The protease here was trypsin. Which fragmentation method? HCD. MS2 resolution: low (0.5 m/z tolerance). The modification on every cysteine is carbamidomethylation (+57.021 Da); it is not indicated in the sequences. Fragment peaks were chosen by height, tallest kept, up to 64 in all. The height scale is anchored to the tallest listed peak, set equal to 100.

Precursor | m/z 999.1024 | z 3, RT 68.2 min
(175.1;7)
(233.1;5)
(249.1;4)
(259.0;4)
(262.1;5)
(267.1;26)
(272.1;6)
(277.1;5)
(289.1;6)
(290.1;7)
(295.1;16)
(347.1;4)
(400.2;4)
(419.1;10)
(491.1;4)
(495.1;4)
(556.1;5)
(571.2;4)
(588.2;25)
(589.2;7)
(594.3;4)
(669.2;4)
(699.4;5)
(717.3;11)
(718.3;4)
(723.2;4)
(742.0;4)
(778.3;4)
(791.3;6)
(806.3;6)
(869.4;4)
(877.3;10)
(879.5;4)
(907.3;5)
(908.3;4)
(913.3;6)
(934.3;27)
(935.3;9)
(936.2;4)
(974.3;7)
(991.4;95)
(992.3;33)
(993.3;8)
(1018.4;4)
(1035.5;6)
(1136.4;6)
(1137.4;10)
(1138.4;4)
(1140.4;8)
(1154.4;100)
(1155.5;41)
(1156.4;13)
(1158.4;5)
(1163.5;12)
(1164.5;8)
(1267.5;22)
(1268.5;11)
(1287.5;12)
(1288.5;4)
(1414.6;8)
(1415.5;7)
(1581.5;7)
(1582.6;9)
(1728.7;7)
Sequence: FFFNIHTQQCEEFIYGGCEGNQNR 99%
Molecular formula: C131H183N37O41S2
Monoisotopic mass: 2994.2814 Da
Intensity explained: 82%
Bond coverage: 17 of 23
Observed mass: 2994.285 Da
Peak identities:
(175.1;7) [y1]
(233.1;5) [?]
(249.1;4) [?]
(259.0;4) [?]
(262.1;5) [?]
(267.1;26) [a2]
(272.1;6) [y2-NH3]
(277.1;5) [b2-H2O]
(289.1;6) [y2]
(290.1;7) [?]
(295.1;16) [b2]
(347.1;4) [?]
(400.2;4) [y3-NH3]
(419.1;10) [?]
(491.1;4) [?]
(495.1;4) [?]
(556.1;5) [b4]
(571.2;4) [y5-NH3]
(588.2;25) [y5]
(589.2;7) [y5 M+1]
(594.3;4) [?]
(669.2;4) [b5]
(699.4;5) [?]
(717.3;11) [y6]
(718.3;4) [y6 M+1]
(723.2;4) [?]
(742.0;4) [?]
(778.3;4) [a6]
(791.3;6) [b12^2+]
(806.3;6) [b6]
(869.4;4) [?]
(877.3;10) [y7]
(879.5;4) [a7]
(907.3;5) [b7]
(908.3;4) [?]
(913.3;6) [?]
(934.3;27) [y8]
(935.3;9) [y8 M+1]
(936.2;4) [?]
(974.3;7) [y9-NH3]
(991.4;95) [y9]
(992.3;33) [y9 M+1]
(993.3;8) [?]
(1018.4;4) [b8-NH3]
(1035.5;6) [b8]
(1136.4;6) [y10-H2O]
(1137.4;10) [y10-NH3]
(1138.4;4) [y10-NH3 M+1]
(1140.4;8) [b18^2+]
(1154.4;100) [y10]
(1155.5;41) [y10 M+1]
(1156.4;13) [?]
(1158.4;5) [?]
(1163.5;12) [b9]
(1164.5;8) [b9 M+1]
(1267.5;22) [y11]
(1268.5;11) [y11 M+1]
(1287.5;12) [?]
(1288.5;4) [?]
(1414.6;8) [y12]
(1415.5;7) [y12 M+1]
(1581.5;7) [b12]
(1582.6;9) [?]
(1728.7;7) [b13]